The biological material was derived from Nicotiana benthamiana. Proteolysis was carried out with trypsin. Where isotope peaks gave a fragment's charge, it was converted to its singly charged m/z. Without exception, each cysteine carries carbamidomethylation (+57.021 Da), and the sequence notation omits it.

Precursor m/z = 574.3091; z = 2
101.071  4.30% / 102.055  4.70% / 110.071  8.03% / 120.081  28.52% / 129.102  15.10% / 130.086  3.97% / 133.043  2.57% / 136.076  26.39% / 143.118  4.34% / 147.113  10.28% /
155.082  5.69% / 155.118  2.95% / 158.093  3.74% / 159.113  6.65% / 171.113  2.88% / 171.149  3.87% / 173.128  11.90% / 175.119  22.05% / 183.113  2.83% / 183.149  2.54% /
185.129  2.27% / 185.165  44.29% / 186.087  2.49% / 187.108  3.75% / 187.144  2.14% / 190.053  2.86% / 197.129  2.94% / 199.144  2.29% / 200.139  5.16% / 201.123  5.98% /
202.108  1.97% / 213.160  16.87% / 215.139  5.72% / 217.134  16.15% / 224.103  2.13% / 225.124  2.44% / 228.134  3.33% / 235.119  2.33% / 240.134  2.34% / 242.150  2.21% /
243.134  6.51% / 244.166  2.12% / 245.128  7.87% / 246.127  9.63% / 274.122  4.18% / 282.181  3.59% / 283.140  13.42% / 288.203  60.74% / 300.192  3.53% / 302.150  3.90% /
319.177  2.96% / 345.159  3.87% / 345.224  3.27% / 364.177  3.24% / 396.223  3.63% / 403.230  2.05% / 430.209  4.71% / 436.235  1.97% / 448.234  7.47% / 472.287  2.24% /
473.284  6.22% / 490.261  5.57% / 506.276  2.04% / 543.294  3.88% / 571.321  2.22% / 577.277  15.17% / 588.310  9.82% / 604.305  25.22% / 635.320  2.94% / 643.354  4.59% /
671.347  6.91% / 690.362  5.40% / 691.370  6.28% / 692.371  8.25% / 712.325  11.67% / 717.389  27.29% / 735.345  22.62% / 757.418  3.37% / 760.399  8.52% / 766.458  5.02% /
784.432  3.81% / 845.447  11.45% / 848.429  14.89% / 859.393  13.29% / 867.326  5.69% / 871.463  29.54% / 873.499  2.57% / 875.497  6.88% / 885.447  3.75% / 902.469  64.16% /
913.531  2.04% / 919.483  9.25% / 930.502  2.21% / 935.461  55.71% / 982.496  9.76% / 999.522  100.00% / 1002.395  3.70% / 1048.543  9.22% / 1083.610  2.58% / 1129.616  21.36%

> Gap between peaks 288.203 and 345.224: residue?
With a residue mass of 57.021, glycine (G) matches the gap of 57.021.

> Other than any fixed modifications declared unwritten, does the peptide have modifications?
Yes. Modification entry: oxidation on M5.

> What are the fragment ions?
m/z 175.119: y1
m/z 288.203: y2
m/z 345.224: y3
m/z 473.284: y4
m/z 588.310: y5
m/z 735.345: y6
m/z 848.429: y7
m/z 935.461: y8
m/z 1048.543: y9
m/z 213.160: b2
m/z 300.192: b3
m/z 158.093: y1-17
m/z 671.347: y6-64
m/z 784.432: y7-64
m/z 871.463: y8-64
m/z 282.181: b3-18
m/z 185.165: a2
m/z 101.071: imm(Q)

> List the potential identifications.
VLSLM(+15.99)DQGLR, 0.99

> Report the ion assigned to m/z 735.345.
The m/z 735.345 peak is y6, meaning the last 6 residues (MDQGLR), charge 1+.

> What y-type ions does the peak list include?
y1, y2, y3, y4, y5, y6, y7, y8 and y9.